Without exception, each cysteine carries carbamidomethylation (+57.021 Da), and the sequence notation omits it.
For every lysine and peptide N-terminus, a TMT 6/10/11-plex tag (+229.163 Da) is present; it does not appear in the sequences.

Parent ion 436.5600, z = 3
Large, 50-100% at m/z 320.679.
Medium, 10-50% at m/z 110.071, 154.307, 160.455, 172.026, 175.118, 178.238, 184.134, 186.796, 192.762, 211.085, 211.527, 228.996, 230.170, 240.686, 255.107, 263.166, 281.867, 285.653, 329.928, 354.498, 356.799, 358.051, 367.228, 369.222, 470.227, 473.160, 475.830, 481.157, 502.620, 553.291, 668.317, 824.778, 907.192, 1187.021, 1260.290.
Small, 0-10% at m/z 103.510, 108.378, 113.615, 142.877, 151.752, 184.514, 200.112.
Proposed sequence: HADDDRPPR (prob. 99%)
Modified residues: only the fixed ones; Backbone bonds with an ion: 6 of 8; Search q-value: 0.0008; Source protein: Eukaryotic translation initiation factor 3 subunit A (EIF3A, A0ABI7WQT7); Observed mass: 1306.658 Da; Order not fixed by the main ion series: A2-D3
Explained peaks: y5^2 320.679 | y4^2 263.166 | b4 668.317 | y3 369.222 | b1 367.228 | b3 553.291 | tag ion 230.170 | b6^2 470.227 | y1 175.118 | H immonium 110.071

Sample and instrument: The sample was prepared from Felis catus. Sample details: material: kidney cortex. The digest was prepared with trypsin. Tandem mass spectra were obtained on Orbitrap Fusion Lumos.